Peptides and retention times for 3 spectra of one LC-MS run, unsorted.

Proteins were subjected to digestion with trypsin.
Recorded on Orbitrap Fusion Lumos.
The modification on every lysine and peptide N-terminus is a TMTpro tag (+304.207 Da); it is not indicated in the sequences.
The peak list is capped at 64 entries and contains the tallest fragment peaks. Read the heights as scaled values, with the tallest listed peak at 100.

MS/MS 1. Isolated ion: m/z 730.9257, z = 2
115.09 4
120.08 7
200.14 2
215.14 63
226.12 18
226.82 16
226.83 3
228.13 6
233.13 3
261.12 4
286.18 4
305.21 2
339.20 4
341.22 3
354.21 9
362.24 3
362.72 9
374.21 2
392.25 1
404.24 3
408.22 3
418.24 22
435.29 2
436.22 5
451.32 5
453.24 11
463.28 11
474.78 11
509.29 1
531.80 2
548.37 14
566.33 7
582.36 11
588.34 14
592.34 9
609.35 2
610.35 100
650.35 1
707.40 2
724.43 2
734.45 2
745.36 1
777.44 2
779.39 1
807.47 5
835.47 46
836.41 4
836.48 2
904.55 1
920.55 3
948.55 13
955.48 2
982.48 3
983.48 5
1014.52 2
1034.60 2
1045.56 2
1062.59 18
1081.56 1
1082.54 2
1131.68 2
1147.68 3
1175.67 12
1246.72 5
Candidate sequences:
1) GTFPQLNLAPV [near certain]
Fragment annotation:
120.08,imm. F
200.14,internal LN-CO
215.14,y2
226.12,internal PQ
228.13,internal LN
286.18,y3
305.21,whole tag
339.20,internal PQL
341.22,internal LNL
362.24,b1
435.29,a2
453.24,internal PQLN
463.28,b2
566.33,internal PQLNL
582.36,a3
592.34,b3-H2O
609.35,y6-NH3
610.35,b3
707.40,b4
835.47,b5
920.55,a6
948.55,b6
1034.60,a7
1045.56,b7-NH3
1062.59,b7
1147.68,a8
1175.67,b8
1246.72,b9
tR = 86.7 min

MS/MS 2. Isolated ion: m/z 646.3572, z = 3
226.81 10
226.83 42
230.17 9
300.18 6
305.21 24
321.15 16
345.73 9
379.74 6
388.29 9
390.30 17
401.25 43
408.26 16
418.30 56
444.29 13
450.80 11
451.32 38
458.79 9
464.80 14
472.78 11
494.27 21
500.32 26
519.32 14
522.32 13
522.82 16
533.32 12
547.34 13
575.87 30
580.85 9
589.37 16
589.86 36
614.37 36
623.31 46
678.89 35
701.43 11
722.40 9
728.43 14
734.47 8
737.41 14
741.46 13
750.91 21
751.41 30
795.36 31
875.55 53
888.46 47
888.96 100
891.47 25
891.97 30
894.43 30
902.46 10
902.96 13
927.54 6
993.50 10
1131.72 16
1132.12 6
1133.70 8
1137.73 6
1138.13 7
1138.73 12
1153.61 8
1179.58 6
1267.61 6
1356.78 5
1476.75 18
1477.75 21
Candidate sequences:
1) RPLSWVVGDQ(deam)GVYR [near certain]
Fragment annotation:
305.21,whole tag
321.15,y2-NH3
379.74,b4²⁺
472.78,b5²⁺
494.27,y4
522.32,b6²⁺
522.82,b6²⁺ iso1
623.31,y5
722.40,b10²⁺
741.46,b4-NH3
750.91,b11²⁺
751.41,b11²⁺ iso1
795.36,y7
894.43,y8
927.54,b5-NH3
993.50,y9
1179.58,y10
1476.75,y13
1477.75,y13 iso1
tR = 70.1 min

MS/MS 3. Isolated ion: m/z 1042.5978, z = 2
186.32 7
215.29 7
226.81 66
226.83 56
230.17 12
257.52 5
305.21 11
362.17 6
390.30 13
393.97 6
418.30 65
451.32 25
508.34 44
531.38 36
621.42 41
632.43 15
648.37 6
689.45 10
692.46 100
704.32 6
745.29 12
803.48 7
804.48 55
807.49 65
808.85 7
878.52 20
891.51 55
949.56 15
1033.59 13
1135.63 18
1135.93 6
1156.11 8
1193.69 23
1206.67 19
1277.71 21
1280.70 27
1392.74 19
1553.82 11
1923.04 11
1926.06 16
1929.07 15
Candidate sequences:
1) LLTGDSPFAAN(deam)ALGK [near certain]
Fragment annotation:
305.21,whole tag
390.30,a1
418.30,b1
451.32,y1
508.34,y2
531.38,b2
621.42,y3
632.43,b3
689.45,b4
692.46,y4
804.48,b5
807.49,y5
878.52,y6
891.51,b6
949.56,y7
1033.59,precursor-H2O²⁺
1135.63,b8
1193.69,y9
1206.67,b9
1277.71,b10
1280.70,y10
1392.74,b11
1553.82,y13
tR = 83.7 min